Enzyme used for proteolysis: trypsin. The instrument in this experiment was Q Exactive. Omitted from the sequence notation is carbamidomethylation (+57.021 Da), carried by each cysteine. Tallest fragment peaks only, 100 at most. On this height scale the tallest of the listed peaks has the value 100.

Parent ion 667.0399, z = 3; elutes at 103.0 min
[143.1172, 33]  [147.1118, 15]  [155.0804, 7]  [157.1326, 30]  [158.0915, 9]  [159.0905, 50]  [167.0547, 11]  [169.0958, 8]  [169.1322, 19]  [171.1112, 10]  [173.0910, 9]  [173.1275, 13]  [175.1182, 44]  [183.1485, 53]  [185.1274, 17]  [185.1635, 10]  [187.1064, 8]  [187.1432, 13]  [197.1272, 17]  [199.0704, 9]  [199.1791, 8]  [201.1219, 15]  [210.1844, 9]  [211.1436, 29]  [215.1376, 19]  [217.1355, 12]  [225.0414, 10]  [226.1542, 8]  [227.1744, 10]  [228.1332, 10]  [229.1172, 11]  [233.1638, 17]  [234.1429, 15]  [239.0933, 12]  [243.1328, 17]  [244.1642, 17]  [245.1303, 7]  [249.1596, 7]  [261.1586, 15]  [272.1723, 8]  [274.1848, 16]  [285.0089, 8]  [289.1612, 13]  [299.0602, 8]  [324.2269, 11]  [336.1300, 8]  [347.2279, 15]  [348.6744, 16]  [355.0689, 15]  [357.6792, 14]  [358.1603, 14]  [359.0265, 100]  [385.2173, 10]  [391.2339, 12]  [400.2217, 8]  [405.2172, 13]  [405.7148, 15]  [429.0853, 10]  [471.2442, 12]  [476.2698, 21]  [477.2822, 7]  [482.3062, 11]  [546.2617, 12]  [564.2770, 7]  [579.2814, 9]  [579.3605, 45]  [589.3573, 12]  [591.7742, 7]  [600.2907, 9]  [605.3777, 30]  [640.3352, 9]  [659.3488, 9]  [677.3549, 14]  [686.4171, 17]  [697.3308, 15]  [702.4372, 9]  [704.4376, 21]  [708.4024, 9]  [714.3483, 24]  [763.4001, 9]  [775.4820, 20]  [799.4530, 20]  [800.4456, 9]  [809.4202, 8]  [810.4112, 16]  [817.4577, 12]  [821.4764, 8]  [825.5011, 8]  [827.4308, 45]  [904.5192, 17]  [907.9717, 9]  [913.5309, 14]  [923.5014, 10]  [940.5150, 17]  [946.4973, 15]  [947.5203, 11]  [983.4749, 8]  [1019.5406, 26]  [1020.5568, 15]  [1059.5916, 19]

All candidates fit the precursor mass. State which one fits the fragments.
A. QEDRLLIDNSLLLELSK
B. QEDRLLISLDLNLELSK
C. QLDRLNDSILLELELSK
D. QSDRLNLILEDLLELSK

D = QSDRLNLILEDLLELSK.

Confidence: high
Ion assignments: 147.1118 y(1); 199.0704 b(2)-17; 234.1429 y(2); 347.2279 y(3); 348.6744 b(6)-18(2+); 357.6792 b(6)(2+); 358.1603 int(LED); 385.2173 int(DRL); 400.2217 y(7)-18(2+); 405.2172 b(7)-18(2+); 405.7148 b(7)-17(2+); 471.2442 int(ILED); 476.2698 y(4); 589.3573 y(5); 640.3352 b(11)-18(2+); 697.3308 b(6)-17; 702.4372 y(6); 714.3483 b(6); 799.4530 y(7)-18; 800.4456 y(7)-17; 809.4202 b(7)-18; 810.4112 b(7)-17; 817.4577 y(7); 827.4308 b(7); 923.5014 b(8)-17; 940.5150 b(8); 946.4973 y(8); 1059.5916 y(9)
Probable co-eluting peptide: LSLDEAVGLFLR [z=2] - 175.1182 y(1); 201.1219 b(2); 605.3777 y(5); 704.4376 y(6); 775.4820 y(7); 904.5192 y(8); 1019.5406 y(9)